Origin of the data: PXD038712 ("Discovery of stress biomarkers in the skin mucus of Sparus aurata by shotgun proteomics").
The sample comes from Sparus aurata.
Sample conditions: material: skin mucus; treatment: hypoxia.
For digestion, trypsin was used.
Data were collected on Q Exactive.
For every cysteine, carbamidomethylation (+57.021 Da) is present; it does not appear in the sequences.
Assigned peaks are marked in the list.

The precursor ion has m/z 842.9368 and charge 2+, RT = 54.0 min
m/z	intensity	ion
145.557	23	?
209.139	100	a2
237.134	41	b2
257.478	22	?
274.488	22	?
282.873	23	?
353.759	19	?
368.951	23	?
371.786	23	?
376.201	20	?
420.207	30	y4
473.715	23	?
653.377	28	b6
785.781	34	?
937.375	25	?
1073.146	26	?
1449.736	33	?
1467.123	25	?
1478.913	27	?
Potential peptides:
  HVVGFLGGSPSQVSEGK, 0.60
  other, 0.40
Neutral mass: 1683.859 Da